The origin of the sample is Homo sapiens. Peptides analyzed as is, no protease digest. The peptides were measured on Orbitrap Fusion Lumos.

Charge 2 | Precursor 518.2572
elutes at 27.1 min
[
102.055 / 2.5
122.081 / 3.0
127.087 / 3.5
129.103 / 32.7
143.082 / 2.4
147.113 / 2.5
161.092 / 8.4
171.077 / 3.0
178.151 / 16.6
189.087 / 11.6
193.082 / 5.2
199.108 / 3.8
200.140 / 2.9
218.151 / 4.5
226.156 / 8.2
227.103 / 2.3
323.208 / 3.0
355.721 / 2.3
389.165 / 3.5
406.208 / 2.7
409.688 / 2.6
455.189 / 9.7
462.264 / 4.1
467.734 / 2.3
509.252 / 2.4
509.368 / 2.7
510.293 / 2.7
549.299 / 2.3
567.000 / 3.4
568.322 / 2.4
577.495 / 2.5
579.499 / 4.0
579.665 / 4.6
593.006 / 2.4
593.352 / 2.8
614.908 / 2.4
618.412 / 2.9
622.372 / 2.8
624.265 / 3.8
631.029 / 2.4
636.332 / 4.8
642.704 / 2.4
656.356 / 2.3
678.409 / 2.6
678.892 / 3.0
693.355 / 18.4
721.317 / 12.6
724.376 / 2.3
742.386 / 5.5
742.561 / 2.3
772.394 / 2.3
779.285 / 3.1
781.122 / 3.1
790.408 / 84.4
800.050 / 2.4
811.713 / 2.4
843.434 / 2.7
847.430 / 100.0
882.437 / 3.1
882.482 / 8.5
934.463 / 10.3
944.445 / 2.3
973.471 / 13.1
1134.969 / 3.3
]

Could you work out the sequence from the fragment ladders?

Precursor m/z 518.2572 at 2+ works out to 1034.500 Da neutral mass.

Take water plus a proton (19.018) as the start and read the y series from the C-terminus:
y2 193.082: +174.064 = a gap that could be A + C, or S + S
y ion 549.299: +356.217 = unidentified residues
y ion 636.332: +87.033 = S
y ion 693.355: +57.023 = G
y ion 790.408: +97.053 = P
y ion 847.430: +57.022 = G
y ion 934.463: +87.033 = S
From the end of the y ladder to the whole peptide (MH+): 101.04 = T

In the b series, reading runs from the N-terminus and begins at a proton (1.007):
b2 189.087: +188.080 = a gap that could be G + M, or S + T
b ion 843.434: +654.347 = unidentified residues
Last b ion to whole peptide (MH+, less water): 174.06 = a gap that could be A + C, or S + S

So far the sequence reads TSGPGS(356.217 Da)(174.064 Da), with masses in place of the unread parts.

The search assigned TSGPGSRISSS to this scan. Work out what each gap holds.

356.217: RIS, 356.217 by calculation
174.064: SS, 174.064 by calculation
Whole peptide: calculated 1034.499 Da, measured 1034.500.

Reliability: 99%
Assignments: a2 (161.092); b2-H2O (171.077); b2 (189.087); y2 (193.082); y10^2 (467.734); parent-H2O^2 (509.252); y5 (549.299); y6 (636.332); y7 (693.355); y8-H2O (772.394); y8 (790.408); b9 (843.434); y9 (847.430); y10 (934.463)